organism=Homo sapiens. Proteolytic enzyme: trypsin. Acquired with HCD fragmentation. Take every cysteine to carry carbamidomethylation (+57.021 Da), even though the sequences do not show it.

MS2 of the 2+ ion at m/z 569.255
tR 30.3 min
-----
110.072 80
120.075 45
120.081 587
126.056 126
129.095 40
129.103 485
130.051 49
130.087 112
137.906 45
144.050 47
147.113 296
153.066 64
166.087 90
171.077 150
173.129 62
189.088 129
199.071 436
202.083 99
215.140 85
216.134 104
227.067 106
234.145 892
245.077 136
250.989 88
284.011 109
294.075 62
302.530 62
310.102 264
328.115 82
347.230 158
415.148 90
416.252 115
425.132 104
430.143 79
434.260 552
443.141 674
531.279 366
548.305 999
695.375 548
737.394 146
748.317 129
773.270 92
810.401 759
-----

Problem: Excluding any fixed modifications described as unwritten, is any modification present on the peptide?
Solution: Yes, list cyclisation to pyroglutamate on the N-terminus.

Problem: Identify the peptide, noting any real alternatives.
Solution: [Gln->pyro-Glu]-QSEDFNSLSK - secure, 99%

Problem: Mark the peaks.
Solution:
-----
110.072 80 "unassigned"
120.075 45 "unassigned"
120.081 587 "imm F"
126.056 126 "unassigned"
129.095 40 "unassigned"
129.103 485 "y1-H2O"
130.051 49 "unassigned"
130.087 112 "y1-NH3"
137.906 45 "unassigned"
144.050 47 "unassigned"
147.113 296 "y1"
153.066 64 "unassigned"
166.087 90 "unassigned"
171.077 150 "a2"
173.129 62 "unassigned"
189.088 129 "unassigned"
199.071 436 "b2"
202.083 99 "int NS"
215.140 85 "unassigned"
216.134 104 "y2-H2O"
227.067 106 "int ED-H2O"
234.145 892 "y2"
245.077 136 "int ED"
250.989 88 "unassigned"
284.011 109 "unassigned"
294.075 62 "unassigned"
302.530 62 "unassigned"
310.102 264 "b3-H2O"
328.115 82 "b3"
347.230 158 "y3"
415.148 90 "a4"
416.252 115 "y4-H2O"
425.132 104 "b4-H2O"
430.143 79 "unassigned"
434.260 552 "y4"
443.141 674 "b4"
531.279 366 "y5-NH3"
548.305 999 "y5"
695.375 548 "y6"
737.394 146 "unassigned"
748.317 129 "unassigned"
773.270 92 "b7-H2O"
810.401 759 "y7"
-----

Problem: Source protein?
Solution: Kelch-like protein 25 (KLHL25, Q9H0H3), residues 181 to 190.